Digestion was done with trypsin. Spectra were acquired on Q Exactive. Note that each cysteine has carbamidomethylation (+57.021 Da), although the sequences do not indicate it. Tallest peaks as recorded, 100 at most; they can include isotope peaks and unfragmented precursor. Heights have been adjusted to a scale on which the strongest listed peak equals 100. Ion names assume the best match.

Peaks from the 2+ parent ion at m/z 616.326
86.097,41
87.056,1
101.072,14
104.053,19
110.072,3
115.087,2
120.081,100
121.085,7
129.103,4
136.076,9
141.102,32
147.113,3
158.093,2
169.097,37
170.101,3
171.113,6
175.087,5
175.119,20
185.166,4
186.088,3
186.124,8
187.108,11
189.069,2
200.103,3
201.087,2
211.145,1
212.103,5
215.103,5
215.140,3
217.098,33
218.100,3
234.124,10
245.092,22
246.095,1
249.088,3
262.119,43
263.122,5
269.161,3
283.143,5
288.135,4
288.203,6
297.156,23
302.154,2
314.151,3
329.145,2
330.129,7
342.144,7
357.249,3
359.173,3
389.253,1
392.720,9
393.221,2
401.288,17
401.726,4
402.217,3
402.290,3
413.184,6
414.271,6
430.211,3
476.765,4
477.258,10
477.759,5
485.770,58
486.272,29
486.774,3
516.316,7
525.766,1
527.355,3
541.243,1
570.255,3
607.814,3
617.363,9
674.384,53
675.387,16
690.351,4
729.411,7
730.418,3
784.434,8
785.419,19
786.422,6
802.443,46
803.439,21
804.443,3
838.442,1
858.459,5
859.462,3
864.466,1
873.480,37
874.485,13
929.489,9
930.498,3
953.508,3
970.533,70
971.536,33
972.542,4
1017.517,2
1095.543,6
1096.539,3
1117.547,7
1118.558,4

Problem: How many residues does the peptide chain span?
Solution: Its length is 11 residues.

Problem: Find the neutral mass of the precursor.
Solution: Result 1230.637 Da; calc: (m/z − 1.00728) × 2.

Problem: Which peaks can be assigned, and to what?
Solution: immonium L/I at 86.097, immonium N at 87.056, immonium Q at 101.072, immonium F at 120.081, immonium F 13C at 121.085, int PA-CO at 141.102, y1-NH3 at 158.093, int PA at 169.097, int PA 13C at 170.101, y1 at 175.119, int QG at 186.088, int AQ at 200.103, int NP at 212.103, a2 at 234.124, b2-NH3 at 245.092, b2-NH3 13C at 246.095, b2 at 262.119, b2 13C at 263.122, int NPA at 283.143, y2 at 288.203, int PAQ at 297.156, b3-NH3 at 342.144, b3 at 359.173, y7-H2O++ at 392.720, y7-H2O++ 13C at 393.221, y3 at 401.288, y7++ at 401.726, a4 at 402.217, y3 13C at 402.290, b4-NH3 at 413.184, b4 at 430.211, y9-H2O++ at 476.765, y9-NH3++ at 477.258, y9-NH3++ 13C at 477.759, y9++ at 485.770, y9++ 13C at 486.272, y9++ 13C2 at 486.774, y4 at 516.316, b5-NH3 at 541.243, int PAQGTD at 570.255, precursor-NH3++ at 607.814, y6 at 674.384, y6 13C at 675.387, y7-H2O at 784.434, y7-NH3 at 785.419, y7-NH3 13C at 786.422, y7 at 802.443, y8 at 873.480, y8 13C at 874.485, y9-NH3 at 953.508, y9 at 970.533, y9 13C at 971.536, y9 13C2 at 972.542

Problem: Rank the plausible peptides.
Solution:
1) FNPAQGTDLLR (prob. 99%)

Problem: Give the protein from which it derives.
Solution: DUF484 family protein (Pden_2500, A1B4Z3), residues 210 to 220.

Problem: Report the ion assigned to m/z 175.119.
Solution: It is y1 at m/z 175.119: the last residue (R), charge 1+.

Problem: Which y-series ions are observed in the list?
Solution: y1, y2, y3, y4, y6, y7, y8 and y9.

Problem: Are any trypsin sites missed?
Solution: The peptide contains none.